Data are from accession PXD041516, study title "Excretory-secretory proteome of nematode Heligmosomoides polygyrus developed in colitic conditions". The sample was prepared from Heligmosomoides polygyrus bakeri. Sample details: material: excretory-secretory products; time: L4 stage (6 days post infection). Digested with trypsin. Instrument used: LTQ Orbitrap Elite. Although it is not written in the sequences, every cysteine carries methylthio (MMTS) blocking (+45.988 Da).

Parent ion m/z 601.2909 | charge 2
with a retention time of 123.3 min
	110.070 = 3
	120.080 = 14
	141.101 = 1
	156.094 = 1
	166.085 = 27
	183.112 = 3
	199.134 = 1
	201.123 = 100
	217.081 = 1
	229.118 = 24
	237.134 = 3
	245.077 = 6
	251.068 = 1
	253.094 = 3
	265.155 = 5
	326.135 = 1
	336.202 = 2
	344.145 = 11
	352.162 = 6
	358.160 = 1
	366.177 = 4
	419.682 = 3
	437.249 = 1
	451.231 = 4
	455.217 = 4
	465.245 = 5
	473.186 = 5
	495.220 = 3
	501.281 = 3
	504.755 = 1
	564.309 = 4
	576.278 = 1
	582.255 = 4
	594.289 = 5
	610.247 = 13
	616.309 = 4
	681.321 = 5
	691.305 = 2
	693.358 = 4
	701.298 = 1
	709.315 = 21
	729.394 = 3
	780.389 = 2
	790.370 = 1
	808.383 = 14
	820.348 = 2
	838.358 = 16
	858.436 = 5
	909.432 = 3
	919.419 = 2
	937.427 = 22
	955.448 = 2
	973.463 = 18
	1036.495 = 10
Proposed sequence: DLDEIDHVVF [99%]
Modifications: none; Chemical formula: C54H80N12O19; Monoisotopic mass: 1200.5663 Da; Termini: one end was not made by the enzyme; Stretches of unproven order: D1-L2
Peaks accounted for: 166.085 (y1) | 265.155 (y2) | 501.281 (y4) | 616.309 (y5) | 729.394 (y6) | 858.436 (y7) | 973.463 (y8) | 229.118 (b2) | 344.145 (b3) | 473.186 (b4) | 701.298 (b6) | 838.358 (b7) | 419.682 (b7^2) | 937.427 (b8) | 1036.495 (b9) | 955.448 (y8-H2O) | 326.135 (b3-H2O) | 820.348 (b7-H2O) | 919.419 (b8-H2O) | 201.123 (a2) | 909.432 (a8) | 217.081 (int DE-CO) | 237.134 (int HV) | 245.077 (int DE) | 253.094 (int DH) | 336.202 (int HVV) | 352.162 (int DHV) | 358.160 (int LDE) | 366.177 (int IDH) | 451.231 (int DHVV) | 465.245 (int IDHV) | 495.220 (int EIDH) | 110.070 (immonium H) | 120.080 (immonium F)